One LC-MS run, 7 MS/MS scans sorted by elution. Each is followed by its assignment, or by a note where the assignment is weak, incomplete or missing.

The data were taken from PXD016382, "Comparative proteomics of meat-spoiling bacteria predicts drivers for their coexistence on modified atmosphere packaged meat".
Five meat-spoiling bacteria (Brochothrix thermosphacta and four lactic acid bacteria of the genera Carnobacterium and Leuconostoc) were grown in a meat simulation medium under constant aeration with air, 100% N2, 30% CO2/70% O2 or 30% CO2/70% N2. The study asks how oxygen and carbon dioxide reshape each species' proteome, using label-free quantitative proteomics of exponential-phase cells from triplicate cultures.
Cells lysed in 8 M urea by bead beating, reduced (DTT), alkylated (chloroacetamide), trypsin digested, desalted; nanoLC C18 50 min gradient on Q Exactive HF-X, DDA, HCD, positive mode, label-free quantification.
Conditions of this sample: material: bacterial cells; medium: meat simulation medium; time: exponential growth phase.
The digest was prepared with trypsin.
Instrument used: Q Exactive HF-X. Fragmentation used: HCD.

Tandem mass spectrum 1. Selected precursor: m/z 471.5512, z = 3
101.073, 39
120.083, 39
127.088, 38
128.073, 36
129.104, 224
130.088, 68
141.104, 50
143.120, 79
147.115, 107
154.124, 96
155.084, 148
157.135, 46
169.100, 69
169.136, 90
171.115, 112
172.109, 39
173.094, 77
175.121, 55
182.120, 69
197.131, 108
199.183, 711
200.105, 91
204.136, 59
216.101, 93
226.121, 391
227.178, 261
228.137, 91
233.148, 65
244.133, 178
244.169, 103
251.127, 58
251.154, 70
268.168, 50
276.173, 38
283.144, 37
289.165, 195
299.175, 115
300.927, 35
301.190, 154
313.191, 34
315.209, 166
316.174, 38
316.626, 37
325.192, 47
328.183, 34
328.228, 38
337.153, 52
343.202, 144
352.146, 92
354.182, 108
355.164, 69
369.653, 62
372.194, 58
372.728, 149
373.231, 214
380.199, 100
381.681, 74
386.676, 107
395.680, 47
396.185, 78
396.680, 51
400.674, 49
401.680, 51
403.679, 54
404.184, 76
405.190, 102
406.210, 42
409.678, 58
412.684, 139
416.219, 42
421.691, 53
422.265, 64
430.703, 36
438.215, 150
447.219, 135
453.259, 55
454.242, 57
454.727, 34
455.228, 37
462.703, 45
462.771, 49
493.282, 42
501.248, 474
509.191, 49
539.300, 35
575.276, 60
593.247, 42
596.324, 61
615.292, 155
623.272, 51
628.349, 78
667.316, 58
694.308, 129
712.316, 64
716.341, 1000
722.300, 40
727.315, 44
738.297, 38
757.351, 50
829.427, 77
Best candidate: IHEIDDDDDTPK
ID confidence: moderate
Peaks accounted for: 129.104 -> y1-H2O | 130.088 -> y1-NH3 | 147.115 -> y1 | 244.169 -> y2 | 251.154 -> b2 | 380.199 -> b3 | 493.282 -> b4 | 575.276 -> y5

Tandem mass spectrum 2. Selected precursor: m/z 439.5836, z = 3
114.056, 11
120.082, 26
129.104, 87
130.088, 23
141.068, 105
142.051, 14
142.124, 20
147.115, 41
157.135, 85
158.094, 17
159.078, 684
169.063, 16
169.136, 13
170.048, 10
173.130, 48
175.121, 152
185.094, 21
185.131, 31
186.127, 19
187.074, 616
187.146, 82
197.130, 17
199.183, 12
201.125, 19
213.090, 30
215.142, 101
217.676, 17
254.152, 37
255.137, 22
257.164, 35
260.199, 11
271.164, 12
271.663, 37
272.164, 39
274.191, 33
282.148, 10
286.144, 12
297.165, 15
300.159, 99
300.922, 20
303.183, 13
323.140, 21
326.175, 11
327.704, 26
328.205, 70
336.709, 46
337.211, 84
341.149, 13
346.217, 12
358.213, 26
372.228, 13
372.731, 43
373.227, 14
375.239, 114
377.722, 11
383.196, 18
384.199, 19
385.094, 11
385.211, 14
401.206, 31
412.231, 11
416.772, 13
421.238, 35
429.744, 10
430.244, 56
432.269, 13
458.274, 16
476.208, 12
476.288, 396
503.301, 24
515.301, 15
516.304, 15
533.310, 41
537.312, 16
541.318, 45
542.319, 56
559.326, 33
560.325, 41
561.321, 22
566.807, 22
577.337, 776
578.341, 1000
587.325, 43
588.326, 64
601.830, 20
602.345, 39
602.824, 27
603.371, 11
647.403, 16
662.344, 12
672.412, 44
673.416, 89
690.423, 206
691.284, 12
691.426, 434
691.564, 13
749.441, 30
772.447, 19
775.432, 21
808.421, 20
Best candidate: LANNKLDDVSVK selected as M+1
ID confidence: weak
Peaks accounted for: 129.104 -> y1-H2O | 130.088 -> y1-NH3 | 147.115 -> y1 | 157.135 -> a2 | 185.131 -> b2 | 271.164 -> b5²⁺ | 271.663 -> b5²⁺+i | 282.148 -> b3-NH3 | 327.704 -> b6²⁺ | 328.205 -> b6²⁺+i | 541.318 -> b5 | 542.319 -> b5+i | 601.830 -> y11²⁺ | 662.344 -> y6 | 775.432 -> y7

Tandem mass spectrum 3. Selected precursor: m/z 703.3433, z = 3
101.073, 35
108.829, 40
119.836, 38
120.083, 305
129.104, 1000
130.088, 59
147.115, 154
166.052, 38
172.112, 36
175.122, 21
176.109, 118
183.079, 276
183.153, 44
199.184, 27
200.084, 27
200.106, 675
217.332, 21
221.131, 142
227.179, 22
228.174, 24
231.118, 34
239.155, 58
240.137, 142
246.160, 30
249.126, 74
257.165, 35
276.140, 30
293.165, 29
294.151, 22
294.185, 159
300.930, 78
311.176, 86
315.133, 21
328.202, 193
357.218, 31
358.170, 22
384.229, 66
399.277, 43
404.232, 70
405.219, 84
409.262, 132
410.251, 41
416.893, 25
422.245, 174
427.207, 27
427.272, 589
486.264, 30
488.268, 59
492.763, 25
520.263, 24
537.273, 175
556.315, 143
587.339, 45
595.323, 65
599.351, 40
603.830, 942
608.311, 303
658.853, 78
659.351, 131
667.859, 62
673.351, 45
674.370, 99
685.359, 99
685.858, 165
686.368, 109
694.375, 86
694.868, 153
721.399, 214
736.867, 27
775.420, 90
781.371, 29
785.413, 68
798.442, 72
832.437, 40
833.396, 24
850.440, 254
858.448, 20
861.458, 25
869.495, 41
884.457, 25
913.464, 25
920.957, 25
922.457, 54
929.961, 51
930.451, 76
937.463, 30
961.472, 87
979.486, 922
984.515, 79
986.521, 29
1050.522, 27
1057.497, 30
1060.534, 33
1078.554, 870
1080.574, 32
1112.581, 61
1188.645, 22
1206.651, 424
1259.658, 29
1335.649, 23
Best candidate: FTSADIHDAVQM[Oxidation]TSVNQAR selected as M+1
ID confidence: strong
Peaks accounted for: 101.073 -> Imm-Q | 120.083 -> Imm-F | 175.122 -> y1 | 221.131 -> a2 | 231.118 -> b2-H2O | 246.160 -> y2 | 249.126 -> b2 | 488.268 -> y4 | 587.339 -> y5 | 674.370 -> y6 | 736.867 -> y13²⁺ | 775.420 -> y7 | 920.957 -> y17-H2O²⁺ | 922.457 -> y8 | 929.961 -> y17²⁺ | 986.521 -> y9-CH4SO | 1050.522 -> y9 | 1335.649 -> y12

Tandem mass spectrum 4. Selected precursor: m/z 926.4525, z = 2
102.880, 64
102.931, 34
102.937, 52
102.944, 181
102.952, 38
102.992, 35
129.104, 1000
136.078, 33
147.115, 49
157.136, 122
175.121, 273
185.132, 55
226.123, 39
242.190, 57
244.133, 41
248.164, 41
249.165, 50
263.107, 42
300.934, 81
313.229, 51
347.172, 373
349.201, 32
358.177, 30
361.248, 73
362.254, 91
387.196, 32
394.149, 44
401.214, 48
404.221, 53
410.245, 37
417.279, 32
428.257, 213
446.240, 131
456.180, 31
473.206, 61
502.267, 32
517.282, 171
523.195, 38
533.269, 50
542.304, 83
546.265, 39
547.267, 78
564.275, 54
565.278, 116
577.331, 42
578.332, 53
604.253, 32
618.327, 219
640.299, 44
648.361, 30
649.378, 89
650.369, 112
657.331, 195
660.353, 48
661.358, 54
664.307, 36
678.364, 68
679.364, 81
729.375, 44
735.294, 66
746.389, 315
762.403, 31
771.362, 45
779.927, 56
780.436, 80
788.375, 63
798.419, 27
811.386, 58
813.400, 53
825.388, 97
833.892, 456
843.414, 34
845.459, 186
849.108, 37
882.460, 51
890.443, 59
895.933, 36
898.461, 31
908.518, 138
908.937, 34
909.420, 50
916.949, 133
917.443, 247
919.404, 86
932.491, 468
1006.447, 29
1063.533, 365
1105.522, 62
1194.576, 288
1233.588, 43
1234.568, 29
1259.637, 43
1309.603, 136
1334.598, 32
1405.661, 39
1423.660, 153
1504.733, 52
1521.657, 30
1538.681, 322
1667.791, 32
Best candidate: ALKDNDMMSVQTAVGDR selected as M+1
ID confidence: very strong
Peaks accounted for: 157.136 -> a2 | 175.121 -> y1 | 185.132 -> b2 | 242.190 -> LK internal | 244.133 -> KD internal | 313.229 -> b3 | 347.172 -> y3 | 358.177 -> KDN internal | 410.245 -> b4-H2O | 428.257 -> b4 | 446.240 -> y4 | 473.206 -> KDND internal | 517.282 -> y5 | 542.304 -> b5 | 618.327 -> y6 | 640.299 -> b6-NH3 | 657.331 -> b6 | 746.389 -> y7 | 788.375 -> b7 | 833.892 -> y15²⁺ | 845.459 -> y8 | 890.443 -> y16²⁺ | 916.949 -> prec-H2O²⁺ | 917.443 -> prec-NH3²⁺ | 919.404 -> b8 | 932.491 -> y9 | 1006.447 -> b9 | 1063.533 -> y10 | 1105.522 -> b10 | 1194.576 -> y11 | 1233.588 -> b11 | 1309.603 -> y12 | 1405.661 -> b13 | 1423.660 -> y13 | 1504.733 -> b14 | 1521.657 -> y14-NH3 | 1538.681 -> y14

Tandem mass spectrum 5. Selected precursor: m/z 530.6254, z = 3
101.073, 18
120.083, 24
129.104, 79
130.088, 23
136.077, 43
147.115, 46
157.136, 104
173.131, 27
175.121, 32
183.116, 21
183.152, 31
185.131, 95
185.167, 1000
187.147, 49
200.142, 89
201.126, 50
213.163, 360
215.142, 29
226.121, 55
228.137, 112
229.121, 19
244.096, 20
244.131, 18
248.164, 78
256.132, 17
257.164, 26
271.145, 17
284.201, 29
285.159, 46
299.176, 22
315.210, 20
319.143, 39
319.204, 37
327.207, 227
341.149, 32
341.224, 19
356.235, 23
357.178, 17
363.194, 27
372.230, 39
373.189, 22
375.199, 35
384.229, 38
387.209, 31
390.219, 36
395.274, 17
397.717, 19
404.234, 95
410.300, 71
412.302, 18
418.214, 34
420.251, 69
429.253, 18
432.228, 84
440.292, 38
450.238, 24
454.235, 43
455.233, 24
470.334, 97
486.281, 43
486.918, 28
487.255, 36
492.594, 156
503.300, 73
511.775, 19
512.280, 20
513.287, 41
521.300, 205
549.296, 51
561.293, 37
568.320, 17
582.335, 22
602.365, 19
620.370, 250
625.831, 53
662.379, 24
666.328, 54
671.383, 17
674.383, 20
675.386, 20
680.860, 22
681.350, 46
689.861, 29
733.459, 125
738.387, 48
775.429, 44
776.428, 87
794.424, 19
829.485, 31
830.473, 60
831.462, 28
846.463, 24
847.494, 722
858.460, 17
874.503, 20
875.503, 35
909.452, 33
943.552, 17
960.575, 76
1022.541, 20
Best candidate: LPQDIIDKYQAER selected as M+1
ID confidence: strong
Peaks accounted for: 101.073 -> Imm-Q | 136.077 -> Imm-Y | 175.121 -> y1 | 183.152 -> a2 | 375.199 -> y3 | 397.717 -> y6²⁺ | 454.235 -> b4 | 455.233 -> y7²⁺ | 492.594 -> y12³⁺ | 511.775 -> y8²⁺ | 512.280 -> y8²⁺+i | 568.320 -> y9²⁺ | 625.831 -> y10²⁺ | 666.328 -> y5 | 680.860 -> y11-H2O²⁺ | 681.350 -> y11-NH3²⁺ | 689.861 -> y11²⁺ | 738.387 -> y12²⁺ | 794.424 -> y6 | 909.452 -> y7 | 1022.541 -> y8

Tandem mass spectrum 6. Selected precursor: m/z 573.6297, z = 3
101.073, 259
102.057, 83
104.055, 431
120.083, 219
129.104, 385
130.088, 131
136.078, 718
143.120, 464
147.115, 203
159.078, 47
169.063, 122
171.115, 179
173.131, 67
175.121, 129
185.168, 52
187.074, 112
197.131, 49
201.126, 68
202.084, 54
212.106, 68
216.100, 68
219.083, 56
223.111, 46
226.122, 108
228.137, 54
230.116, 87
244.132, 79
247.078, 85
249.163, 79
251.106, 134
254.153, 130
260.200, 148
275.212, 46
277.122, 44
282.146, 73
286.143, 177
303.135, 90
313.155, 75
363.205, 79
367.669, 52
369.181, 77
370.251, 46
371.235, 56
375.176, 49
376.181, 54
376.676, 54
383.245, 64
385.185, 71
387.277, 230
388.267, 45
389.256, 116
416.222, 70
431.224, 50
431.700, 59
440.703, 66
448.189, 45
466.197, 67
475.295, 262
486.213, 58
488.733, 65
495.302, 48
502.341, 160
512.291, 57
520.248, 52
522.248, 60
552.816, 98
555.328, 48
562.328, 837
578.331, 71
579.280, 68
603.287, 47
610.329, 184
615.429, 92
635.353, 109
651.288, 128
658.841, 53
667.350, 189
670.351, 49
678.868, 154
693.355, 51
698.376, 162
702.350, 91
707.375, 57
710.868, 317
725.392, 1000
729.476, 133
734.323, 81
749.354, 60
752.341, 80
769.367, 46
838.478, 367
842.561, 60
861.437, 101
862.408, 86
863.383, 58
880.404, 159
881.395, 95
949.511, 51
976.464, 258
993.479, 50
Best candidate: MDKFETQLYSSQLK selected as M+1
ID confidence: very strong
Peaks accounted for: 101.073 -> Imm-Q | 102.057 -> Imm-E | 104.055 -> Imm-M | 120.083 -> Imm-F | 129.104 -> y1-H2O | 130.088 -> y1-NH3 | 136.078 -> Imm-Y | 147.115 -> y1 | 212.106 -> TQ-H2O internal | 216.100 -> SQ internal | 219.083 -> a2 | 223.111 -> YS-CO internal | 230.116 -> TQ internal | 244.132 -> DK internal | 247.078 -> b2 | 251.106 -> YS internal | 260.200 -> y2 | 277.122 -> FE internal | 303.135 -> SSQ internal | 363.205 -> y6²⁺ | 367.669 -> b6-H2O²⁺ | 370.251 -> y3-H2O | 371.235 -> y3-NH3 | 375.176 -> b3 | 376.676 -> b6²⁺ | 416.222 -> SSQL internal | 431.700 -> b7-H2O²⁺ | 440.703 -> b7²⁺ | 466.197 -> YSSQ internal | 475.295 -> y4 | 488.733 -> b8-NH3²⁺ | 520.248 -> DKFE internal | 522.248 -> b4 | 562.328 -> y5 | 651.288 -> b5 | 707.375 -> y6-H2O | 725.392 -> y6 | 734.323 -> b6-H2O | 752.341 -> b6 | 838.478 -> y7 | 880.404 -> b7 | 949.511 -> y8-NH3 | 976.464 -> b8-NH3 | 993.479 -> b8

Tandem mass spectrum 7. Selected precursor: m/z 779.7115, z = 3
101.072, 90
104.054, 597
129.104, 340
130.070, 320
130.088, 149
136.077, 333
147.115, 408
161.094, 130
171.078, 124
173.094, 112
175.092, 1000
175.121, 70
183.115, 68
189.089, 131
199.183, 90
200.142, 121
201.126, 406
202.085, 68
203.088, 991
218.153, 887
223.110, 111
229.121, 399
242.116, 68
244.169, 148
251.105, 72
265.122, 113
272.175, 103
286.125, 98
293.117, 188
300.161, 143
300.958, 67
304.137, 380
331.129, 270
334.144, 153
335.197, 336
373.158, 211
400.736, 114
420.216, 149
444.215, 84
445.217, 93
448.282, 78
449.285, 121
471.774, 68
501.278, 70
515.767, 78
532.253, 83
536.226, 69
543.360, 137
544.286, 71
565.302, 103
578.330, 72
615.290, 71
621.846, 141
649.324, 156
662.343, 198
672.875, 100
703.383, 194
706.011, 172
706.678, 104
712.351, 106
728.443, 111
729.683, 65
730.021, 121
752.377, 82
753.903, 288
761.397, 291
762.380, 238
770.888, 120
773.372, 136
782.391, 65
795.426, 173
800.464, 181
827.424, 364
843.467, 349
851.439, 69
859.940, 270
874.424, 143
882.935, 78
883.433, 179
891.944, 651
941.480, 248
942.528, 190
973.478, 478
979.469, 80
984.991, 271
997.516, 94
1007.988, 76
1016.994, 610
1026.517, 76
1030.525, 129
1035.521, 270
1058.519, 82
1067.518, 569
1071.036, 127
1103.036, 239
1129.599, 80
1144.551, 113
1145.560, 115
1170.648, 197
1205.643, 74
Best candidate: MATSYEM[Oxidation]TYIVRPDLESDAK selected as M+1
ID confidence: very strong
Peaks accounted for: 104.054 -> Imm-M | 129.104 -> y1-H2O | 130.088 -> y1-NH3 | 136.077 -> Imm-Y | 147.115 -> y1 | 161.094 -> TS-CO internal | 171.078 -> TS-H2O internal | 173.094 -> AT internal | 175.092 -> a2 | 189.089 -> TS internal | 200.142 -> y2-H2O | 201.126 -> y2-NH3 | 203.088 -> b2 | 218.153 -> y2 | 223.110 -> SY-CO internal | 229.121 -> DL internal | 251.105 -> SY internal | 265.122 -> TY internal | 286.125 -> b3-H2O | 293.117 -> YE internal | 304.137 -> b3 | 373.158 -> b4-H2O | 420.216 -> y4 | 515.767 -> y9²⁺ | 536.226 -> b5-H2O | 565.302 -> y10²⁺ | 621.846 -> y11²⁺ | 662.343 -> y6 | 703.383 -> y12²⁺ | 753.903 -> y13²⁺ | 773.372 -> prec-H2O³⁺ | 795.426 -> y14-CH4SO²⁺ | 827.424 -> y14²⁺ | 859.940 -> y15-CH4SO²⁺ | 874.424 -> y8 | 882.935 -> y15-H2O²⁺ | 883.433 -> y15-NH3²⁺ | 891.944 -> y15²⁺ | 941.480 -> y16-CH4SO²⁺ | 973.478 -> y16²⁺ | 984.991 -> y17-CH4SO²⁺ | 1007.988 -> y17-H2O²⁺ | 1016.994 -> y17²⁺ | 1030.525 -> y9 | 1035.521 -> y18-CH4SO²⁺ | 1058.519 -> y18-H2O²⁺ | 1067.518 -> y18²⁺ | 1071.036 -> y19-CH4SO²⁺ | 1103.036 -> y19²⁺ | 1129.599 -> y10